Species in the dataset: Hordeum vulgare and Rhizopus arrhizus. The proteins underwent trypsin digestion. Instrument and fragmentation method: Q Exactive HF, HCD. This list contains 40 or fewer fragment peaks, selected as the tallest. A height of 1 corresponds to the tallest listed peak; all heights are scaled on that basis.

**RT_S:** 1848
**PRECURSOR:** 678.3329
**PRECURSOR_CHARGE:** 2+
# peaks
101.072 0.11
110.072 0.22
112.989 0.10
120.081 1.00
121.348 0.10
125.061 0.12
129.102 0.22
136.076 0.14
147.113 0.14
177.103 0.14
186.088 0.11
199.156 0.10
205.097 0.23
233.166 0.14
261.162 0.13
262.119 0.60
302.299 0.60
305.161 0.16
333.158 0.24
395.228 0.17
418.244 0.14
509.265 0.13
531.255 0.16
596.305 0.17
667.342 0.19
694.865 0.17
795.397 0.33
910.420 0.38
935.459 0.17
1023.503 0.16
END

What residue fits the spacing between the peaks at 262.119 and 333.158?
Here the gap is 71.039, a match for alanine (A) with its residue mass of 71.037.

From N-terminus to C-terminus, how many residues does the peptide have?
14 residues long.

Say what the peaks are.
120.081 -> immonium F, 129.102 -> y1-H2O, 147.113 -> y1, 177.103 -> a2, 186.088 -> int. GGA, 205.097 -> b2, 262.119 -> b3, 305.161 -> a4, 333.158 -> b4, 395.228 -> y3, 509.265 -> y4, 596.305 -> y5, 667.342 -> y6, 795.397 -> y8, 910.420 -> y9, 1023.503 -> y10

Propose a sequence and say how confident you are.
FGGALDGAASNFTK
Probability: 99%

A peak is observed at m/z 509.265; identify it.
m/z 509.265 is due to y4, that is, the last 4 residues (NFTK), charge 1+.

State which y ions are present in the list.
y1, y3, y4, y5, y6, y8, y9 and y10.

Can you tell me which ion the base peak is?
The ion immonium F gives the peak at m/z 120.081; it corresponds to the immonium ion of phenylalanine.

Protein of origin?
ATP citrate synthase (G6F64_009003, A0A9P6X3U1, Rhizopus oryzae), residues 984 to 997; the same sequence is also encoded elsewhere (other genes: 1).